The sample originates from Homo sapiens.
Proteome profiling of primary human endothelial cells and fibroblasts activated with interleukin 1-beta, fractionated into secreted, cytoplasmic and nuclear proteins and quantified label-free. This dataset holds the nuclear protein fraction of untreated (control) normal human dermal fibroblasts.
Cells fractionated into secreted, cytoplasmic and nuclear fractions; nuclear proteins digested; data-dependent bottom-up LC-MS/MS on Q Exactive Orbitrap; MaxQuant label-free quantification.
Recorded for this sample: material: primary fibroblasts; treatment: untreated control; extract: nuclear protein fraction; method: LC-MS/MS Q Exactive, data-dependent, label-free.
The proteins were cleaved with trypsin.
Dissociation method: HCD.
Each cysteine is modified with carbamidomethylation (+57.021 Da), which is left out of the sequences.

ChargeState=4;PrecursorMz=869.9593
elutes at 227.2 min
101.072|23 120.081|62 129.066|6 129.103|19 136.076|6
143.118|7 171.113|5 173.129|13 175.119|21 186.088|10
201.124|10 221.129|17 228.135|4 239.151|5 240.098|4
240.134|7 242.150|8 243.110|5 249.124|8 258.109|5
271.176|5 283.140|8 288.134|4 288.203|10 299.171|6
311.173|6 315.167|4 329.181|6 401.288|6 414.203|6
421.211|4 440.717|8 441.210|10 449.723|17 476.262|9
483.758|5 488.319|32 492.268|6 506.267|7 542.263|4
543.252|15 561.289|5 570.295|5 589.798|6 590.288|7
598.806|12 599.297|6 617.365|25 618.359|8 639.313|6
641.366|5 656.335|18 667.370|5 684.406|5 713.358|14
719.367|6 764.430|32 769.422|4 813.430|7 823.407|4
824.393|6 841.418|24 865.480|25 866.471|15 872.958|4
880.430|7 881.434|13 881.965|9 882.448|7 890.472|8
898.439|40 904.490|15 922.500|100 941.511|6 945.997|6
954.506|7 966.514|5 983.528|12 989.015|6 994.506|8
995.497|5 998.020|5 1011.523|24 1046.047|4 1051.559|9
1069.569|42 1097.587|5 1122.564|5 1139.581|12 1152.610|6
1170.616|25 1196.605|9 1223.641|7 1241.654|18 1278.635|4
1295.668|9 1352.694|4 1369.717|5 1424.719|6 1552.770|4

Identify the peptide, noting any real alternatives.
QREELGQGLQGVEQKVQSLQATFGTFESILR
Estimated confidence: almost certain, 99%

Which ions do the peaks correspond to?
* 175.119 = y1
* 288.203 = y2
* 401.288 = y3
* 488.319 = y4
* 617.365 = y5
* 764.430 = y6
* 865.480 = y7
* 922.500 = y8
* 1069.569 = y9
* 1170.616 = y10
* 1241.654 = y11
* 1369.717 = y12
* 543.252 = b4
* 656.335 = b5
* 713.358 = b6
* 841.418 = b7
* 421.211 = b7^2
* 898.439 = b8
* 449.723 = b8^2
* 1011.523 = b9
* 506.267 = b9^2
* 1139.581 = b10
* 570.295 = b10^2
* 1196.605 = b11
* 598.806 = b11^2
* 1295.668 = b12
* 1424.719 = b13
* 1552.770 = b14
* 890.472 = b16^2
* 954.506 = b17^2
* 998.020 = b18^2
* 271.176 = y2-NH3
* 904.490 = y8-H2O
* 1051.559 = y9-H2O
* 1152.610 = y10-H2O
* 1223.641 = y11-H2O
* 1352.694 = y12-NH3
* 639.313 = b5-NH3
* 823.407 = b7-H2O
* 824.393 = b7-NH3
* 880.430 = b8-H2O
* 440.717 = b8-H2O^2
* 441.210 = b8-NH3^2
* 1122.564 = b10-NH3
* 561.289 = b10-H2O^2
* 589.798 = b11-H2O^2
* 590.288 = b11-NH3^2
* 1278.635 = b12-NH3
* 881.965 = b16-NH3^2
* 945.997 = b17-NH3^2
* 989.015 = b18-H2O^2
* 1046.047 = b19-NH3^2
* 101.072 = a1
* 983.528 = a9
* 143.118 = int. LG-CO
* 171.113 = int. LG
* 173.129 = int. SL-CO
* 186.088 = int. GQ
* 201.124 = int. SL
* 221.129 = int. TF-CO
* 228.135 = int. VQ
* 240.098 = int. EQ-H2O
* 242.150 = int. LQ
* 243.110 = int. GQG
* 249.124 = int. TF
* 258.109 = int. EQ
* 299.171 = int. LGQ
* 311.173 = int. QSL-H2O
* 315.167 = int. VQS
* 329.181 = int. QSL
* 120.081 = F immonium

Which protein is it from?
Cytoskeleton-associated protein 4 (CKAP4, Q07065), residues 147 to 177.